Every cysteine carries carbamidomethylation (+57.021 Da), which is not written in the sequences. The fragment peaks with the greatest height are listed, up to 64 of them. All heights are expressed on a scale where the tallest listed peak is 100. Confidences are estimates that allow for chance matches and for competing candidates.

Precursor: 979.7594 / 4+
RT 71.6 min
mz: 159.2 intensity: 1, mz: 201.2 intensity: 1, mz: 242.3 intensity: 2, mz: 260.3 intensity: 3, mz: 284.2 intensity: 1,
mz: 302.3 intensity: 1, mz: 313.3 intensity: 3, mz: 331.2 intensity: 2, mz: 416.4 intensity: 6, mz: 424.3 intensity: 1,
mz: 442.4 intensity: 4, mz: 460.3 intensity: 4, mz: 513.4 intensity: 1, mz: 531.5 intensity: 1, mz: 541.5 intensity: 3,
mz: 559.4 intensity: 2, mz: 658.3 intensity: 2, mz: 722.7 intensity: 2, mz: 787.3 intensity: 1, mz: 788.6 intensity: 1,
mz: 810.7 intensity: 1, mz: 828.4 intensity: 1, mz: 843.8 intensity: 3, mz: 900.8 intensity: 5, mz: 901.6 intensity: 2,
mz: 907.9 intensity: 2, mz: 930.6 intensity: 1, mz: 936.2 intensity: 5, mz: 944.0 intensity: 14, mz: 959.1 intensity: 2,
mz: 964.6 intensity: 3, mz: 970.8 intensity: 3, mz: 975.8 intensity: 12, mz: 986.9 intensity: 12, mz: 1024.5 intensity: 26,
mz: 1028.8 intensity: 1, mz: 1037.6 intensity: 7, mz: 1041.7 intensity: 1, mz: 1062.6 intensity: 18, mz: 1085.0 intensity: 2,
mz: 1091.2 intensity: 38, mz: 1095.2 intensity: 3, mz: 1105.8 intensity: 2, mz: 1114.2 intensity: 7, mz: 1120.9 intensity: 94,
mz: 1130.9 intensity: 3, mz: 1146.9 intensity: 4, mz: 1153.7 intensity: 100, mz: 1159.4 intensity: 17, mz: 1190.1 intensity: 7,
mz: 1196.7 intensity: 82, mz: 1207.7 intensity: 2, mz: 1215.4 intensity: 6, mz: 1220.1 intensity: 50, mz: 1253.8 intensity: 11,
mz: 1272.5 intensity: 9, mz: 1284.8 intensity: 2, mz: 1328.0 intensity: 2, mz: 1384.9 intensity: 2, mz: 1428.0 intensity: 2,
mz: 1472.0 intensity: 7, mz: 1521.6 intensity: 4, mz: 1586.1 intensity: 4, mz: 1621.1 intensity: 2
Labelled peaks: 416.4 y4, 722.7 y14^2, 843.8 y16^2, 1037.6 y20^2, 1095.2 y21^2, 1130.9 y22^2, 1159.4 y23^2, 1024.5 y29^3, 1091.2 y31^3, 1220.1 y35^3, 1253.8 y36^3, 260.3 b3, 460.3 b5, 559.4 b6, 242.3 b3-H2O, 986.9 y19^2 or y28^3, 1272.5 y25^2 or y37^3
Matches:
1. TGTAEVSSILEERILGADTSAELEETGRVLSIGDGIAR [0.99]
Precursor mass error: +0.3 ppm
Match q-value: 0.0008
Protein match: ATP synthase subunit alpha (ATP5F1A, A0ABM5FUJ3)
Position in protein: 46-83
Organism: Pogona vitticeps
Neutral mass: 3915.008 Da

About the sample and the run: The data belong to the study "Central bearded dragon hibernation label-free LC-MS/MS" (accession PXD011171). The sample was obtained from Pogona vitticeps. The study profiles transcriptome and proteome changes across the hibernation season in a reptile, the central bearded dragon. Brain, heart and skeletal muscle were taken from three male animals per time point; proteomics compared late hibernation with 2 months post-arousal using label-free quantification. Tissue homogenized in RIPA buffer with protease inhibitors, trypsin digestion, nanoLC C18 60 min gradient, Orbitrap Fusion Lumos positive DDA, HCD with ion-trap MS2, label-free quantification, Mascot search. Protease for the digest: trypsin. The experiment used Orbitrap Fusion Lumos as its mass spectrometer. Expect fragment mass errors of up to 0.5 m/z.